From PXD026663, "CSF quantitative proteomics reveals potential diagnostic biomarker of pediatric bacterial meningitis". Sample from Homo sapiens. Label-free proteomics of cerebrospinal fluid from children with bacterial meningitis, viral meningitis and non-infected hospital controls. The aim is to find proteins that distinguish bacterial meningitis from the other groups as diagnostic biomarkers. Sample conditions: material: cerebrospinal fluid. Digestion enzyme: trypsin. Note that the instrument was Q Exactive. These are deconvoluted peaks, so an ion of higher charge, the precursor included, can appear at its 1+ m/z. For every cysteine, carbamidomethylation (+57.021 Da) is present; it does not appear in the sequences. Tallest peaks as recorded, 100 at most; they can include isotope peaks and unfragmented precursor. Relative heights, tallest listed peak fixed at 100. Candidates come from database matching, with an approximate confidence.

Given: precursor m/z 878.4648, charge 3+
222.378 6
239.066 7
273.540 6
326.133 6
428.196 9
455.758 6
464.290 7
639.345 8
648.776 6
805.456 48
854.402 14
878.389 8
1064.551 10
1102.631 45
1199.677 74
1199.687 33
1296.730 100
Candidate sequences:
  SPELPVCAPIICPPPSIPTFATLR, probability 0.90
Mods: only the fixed ones
Chemical formula: C120H193N29O33S2
Calculated mass: 2632.3757 Da
Bond coverage: 6 of 23
Protein: Beta-2-glycoprotein 1 (APOH, P02749)
Position in protein: 131-154
Organism: Homo sapiens
Neutral mass: 2632.373 Da
Specificity: one end was not made by the enzyme
Fragment annotation: y7 at 805.46; y10 +PSI at 1102.63; y11 +P at 1199.68; y12 +P at 1296.73; b8 at 854.40; b10 +PI at 1064.55; int PVCA at 428.20